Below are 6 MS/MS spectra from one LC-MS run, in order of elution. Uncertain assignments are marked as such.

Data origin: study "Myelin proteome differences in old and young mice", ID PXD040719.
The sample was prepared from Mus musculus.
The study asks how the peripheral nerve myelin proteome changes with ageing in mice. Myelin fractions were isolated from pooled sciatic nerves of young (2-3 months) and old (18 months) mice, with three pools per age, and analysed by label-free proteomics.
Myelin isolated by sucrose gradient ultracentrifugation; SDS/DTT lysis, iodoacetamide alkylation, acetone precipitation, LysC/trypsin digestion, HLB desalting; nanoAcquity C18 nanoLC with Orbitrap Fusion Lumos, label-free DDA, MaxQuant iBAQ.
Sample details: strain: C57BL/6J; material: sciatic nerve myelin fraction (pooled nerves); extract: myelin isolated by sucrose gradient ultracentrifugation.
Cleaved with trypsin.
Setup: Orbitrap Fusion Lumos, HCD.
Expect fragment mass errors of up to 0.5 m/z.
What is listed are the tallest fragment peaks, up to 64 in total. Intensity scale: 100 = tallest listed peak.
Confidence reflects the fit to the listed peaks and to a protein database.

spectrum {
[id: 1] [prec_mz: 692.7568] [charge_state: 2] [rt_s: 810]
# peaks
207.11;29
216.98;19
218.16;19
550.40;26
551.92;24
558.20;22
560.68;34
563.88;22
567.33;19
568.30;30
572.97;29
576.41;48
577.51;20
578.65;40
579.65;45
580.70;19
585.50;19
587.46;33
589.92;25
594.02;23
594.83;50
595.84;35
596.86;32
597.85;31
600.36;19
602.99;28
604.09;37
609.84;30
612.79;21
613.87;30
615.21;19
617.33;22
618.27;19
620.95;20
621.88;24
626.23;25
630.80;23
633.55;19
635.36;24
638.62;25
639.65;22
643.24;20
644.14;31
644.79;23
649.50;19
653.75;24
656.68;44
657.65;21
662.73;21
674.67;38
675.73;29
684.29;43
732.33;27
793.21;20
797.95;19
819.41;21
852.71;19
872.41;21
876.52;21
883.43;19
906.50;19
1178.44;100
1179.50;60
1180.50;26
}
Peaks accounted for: 207.11 = y2, 732.33 = b6, 819.41 = b7, 1178.44 = b10, 1179.50 = b10+i
ID: KEESEESEDDMG, 0.30; alternatively something unlisted, 0.70

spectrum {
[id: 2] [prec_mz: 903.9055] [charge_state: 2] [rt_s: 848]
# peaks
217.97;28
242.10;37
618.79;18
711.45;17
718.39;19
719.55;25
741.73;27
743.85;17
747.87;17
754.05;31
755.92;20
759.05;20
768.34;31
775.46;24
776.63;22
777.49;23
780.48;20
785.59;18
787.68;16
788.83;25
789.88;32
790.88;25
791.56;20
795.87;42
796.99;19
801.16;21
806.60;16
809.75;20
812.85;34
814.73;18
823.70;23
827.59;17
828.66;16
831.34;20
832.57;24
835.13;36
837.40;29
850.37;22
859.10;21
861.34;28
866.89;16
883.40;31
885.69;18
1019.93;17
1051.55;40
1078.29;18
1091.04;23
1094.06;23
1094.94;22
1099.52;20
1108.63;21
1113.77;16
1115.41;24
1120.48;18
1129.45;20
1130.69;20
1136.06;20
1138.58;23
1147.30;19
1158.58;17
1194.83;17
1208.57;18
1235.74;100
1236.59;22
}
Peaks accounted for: 711.45 = y7, 768.34 = y8, 883.40 = y9, 1051.55 = y11, 1138.58 = y12, 1235.74 = y13, 242.10 = b2, 1236.59 = y13+i
ID: LQSQDPSPAN[Deamidated]GSSSESSK, 0.55; alternatively something unlisted, 0.45

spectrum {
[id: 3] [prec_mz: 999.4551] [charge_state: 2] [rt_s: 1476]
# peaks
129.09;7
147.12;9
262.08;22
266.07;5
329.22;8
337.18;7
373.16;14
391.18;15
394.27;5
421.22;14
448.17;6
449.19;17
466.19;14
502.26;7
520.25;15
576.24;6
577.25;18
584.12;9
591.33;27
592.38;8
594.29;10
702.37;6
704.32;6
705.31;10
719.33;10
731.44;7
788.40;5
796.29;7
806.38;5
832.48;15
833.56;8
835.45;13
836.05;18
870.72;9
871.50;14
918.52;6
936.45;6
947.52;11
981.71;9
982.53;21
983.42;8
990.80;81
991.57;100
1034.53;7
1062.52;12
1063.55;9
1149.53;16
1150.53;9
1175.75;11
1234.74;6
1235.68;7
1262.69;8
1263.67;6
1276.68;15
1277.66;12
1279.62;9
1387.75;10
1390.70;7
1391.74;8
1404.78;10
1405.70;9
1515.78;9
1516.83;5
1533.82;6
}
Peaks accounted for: 147.12 = y1, 262.08 = y2, 391.18 = y3, 520.25 = y4, 591.33 = y5, 719.33 = y6, 832.48 = y7, 947.52 = y8, 1062.52 = y9, 1175.75 = y10, 1276.68 = y11, 1404.78 = y12, 835.45 = y14^2, 329.22 = b3, 466.19 = b4, 594.29 = b5, 936.45 = b8, 1279.62 = b11, 129.09 = y1-H2O, 373.16 = y3-H2O, 502.26 = y4-H2O, 702.37 = y6-NH3, 1387.75 = y12-NH3, 1515.78 = y13-NH3, 448.17 = b4-H2O, 449.19 = b4-NH3, 576.24 = b5-H2O, 577.25 = b5-NH3, 704.32 = b6-H2O, 705.31 = b6-NH3, 806.38 = b7-NH3, 918.52 = b8-H2O, 1034.53 = b9-NH3, 1149.53 = b10-NH3, 1262.69 = b11-NH3, 1390.70 = b12-NH3, 990.80 = precursor-H2O^2, 592.38 = y5+i, 833.56 = y7+i, 1063.55 = y9+i, 1150.53 = b10-NH3+i, 1263.67 = b11-NH3+i, 1277.66 = y11+i, 1391.74 = b12-NH3+i, 1405.70 = y12+i, 1516.83 = y13-NH3+i
ID: QEAHQQTLDDLQAEEDK, 0.99

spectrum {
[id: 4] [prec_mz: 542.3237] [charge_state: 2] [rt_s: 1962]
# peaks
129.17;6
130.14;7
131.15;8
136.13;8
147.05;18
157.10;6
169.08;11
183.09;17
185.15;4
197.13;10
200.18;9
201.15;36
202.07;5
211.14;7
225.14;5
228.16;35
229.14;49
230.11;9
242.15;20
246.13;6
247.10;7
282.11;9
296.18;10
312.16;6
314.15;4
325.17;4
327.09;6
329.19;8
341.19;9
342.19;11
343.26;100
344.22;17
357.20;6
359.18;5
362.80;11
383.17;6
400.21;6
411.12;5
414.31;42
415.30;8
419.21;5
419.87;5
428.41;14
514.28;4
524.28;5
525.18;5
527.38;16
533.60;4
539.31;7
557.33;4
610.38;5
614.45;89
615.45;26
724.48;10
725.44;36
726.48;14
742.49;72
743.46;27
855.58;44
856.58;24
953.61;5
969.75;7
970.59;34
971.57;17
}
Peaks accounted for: 147.05 = y1, 246.13 = y2, 343.26 = y3, 414.31 = y4, 527.38 = y5, 614.45 = y6, 742.49 = y7, 855.58 = y8, 428.41 = y8^2, 970.59 = y9, 229.14 = b2, 342.19 = b3, 557.33 = b5, 129.17 = y1-H2O, 130.14 = y1-NH3, 228.16 = y2-H2O, 725.44 = y7-NH3, 362.80 = y7-H2O^2, 953.61 = y9-NH3, 211.14 = b2-H2O, 325.17 = b3-NH3, 539.31 = b5-H2O, 201.15 = a2, 314.15 = a3, 724.48 = y7-H2O or b7-NH3, 415.30 = y4+i, 615.45 = y6+i, 726.48 = y7-NH3+i, 743.46 = y7+i, 856.58 = y8+i, 971.57 = y9+i
ID: LN[Deamidated]IQSLAPVK, 0.85; alternatively LNIQ[Deamidated]SLAPVK, 0.10

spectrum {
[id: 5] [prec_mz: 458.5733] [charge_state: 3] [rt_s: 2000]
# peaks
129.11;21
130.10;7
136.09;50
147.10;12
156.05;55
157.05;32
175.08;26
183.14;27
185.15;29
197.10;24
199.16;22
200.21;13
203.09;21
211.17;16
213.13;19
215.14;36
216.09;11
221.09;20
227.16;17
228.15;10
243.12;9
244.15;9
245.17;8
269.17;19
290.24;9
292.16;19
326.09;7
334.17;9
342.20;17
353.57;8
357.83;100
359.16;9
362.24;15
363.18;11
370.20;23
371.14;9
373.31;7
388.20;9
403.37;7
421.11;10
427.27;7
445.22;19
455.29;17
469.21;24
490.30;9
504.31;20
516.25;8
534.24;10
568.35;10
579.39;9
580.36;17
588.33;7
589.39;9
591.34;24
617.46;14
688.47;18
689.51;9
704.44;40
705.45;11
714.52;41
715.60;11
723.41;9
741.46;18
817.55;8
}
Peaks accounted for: 156.05 = y1, 269.17 = y2, 370.20 = y3, 469.21 = y4, 741.46 = y7, 243.12 = b2, 534.24 = b5, 388.20 = b3-H2O, 445.22 = b4-H2O, 516.25 = b5-H2O, 215.14 = a2, 136.09 = immonium Y
ID: EIYGAVGSQVTLH, 0.99

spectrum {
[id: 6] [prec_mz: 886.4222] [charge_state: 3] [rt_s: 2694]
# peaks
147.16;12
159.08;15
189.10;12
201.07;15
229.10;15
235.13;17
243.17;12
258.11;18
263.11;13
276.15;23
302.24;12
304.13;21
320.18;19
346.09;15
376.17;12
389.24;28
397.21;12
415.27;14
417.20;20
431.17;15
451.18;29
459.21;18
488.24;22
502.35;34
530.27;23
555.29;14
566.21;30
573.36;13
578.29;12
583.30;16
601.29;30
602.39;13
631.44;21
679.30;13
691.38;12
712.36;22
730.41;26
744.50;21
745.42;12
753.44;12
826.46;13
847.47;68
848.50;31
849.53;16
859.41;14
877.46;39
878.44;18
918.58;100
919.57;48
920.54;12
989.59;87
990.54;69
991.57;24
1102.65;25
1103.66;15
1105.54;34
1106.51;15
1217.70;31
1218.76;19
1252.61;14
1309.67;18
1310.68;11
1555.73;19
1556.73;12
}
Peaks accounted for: 147.16 = y1, 276.15 = y2, 389.24 = y3, 502.35 = y4, 631.44 = y5, 744.50 = y6, 847.47 = y7, 918.58 = y8, 989.59 = y9, 1102.65 = y10, 1217.70 = y11, 415.27 = b4, 601.29 = b5, 730.41 = b6, 877.46 = b7, 1105.54 = b9, 1252.61 = b10, 1309.67 = b11, 1555.73 = b13, 258.11 = y2-H2O, 397.21 = b4-H2O, 583.30 = b5-H2O, 859.41 = b7-H2O, 573.36 = a5, 602.39 = b5+i, 745.42 = y6+i, 848.50 = y7+i, 878.44 = b7+i, 919.57 = y8+i, 1103.66 = y10+i, 1106.51 = b9+i, 1218.76 = y11+i, 1310.68 = b11+i, 1556.73 = b13+i
ID: EGIDWEFIDFGMDLAACIELIEK, 0.99